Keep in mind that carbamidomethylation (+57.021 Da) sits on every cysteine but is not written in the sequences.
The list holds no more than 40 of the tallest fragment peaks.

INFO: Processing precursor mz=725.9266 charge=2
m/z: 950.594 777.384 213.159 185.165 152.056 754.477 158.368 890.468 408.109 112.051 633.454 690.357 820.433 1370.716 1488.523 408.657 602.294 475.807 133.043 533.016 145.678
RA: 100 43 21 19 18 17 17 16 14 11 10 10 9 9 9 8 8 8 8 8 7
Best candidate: IVAGCPVPIVIAGGK
Estimated confidence: 60%
Next best: none
Annotated peaks: 950.594 (y10) | 213.159 (b2) | 185.165 (a2) | 754.477 (y8) | 475.807 (y10^2) | 133.043 (immonium C(cam))

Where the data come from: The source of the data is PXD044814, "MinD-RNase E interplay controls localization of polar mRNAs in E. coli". The sample comes from Escherichia coli. The study asks which proteins localize E. coli mRNAs to the cell poles. Polar transcripts tagged with MS2 binding sites, or an untagged binding-site control, were expressed in a minicell-producing strain. Proteins bound to MS2-GFP were pulled down from purified minicells with anti-GFP and identified by LC-MS/MS. Recorded for this sample: strain: chi1488 (minicell-producing); material: minicells (cell poles); extract: anti-GFP pull-down of MS2-GFP-bound RNA, on-bead tryptic digest. Proteolysis: trypsin. The instrument used was Q Exactive Plus. The peak lists were processed by MaxQuant, which moves fragments of known charge to their 1+ m/z.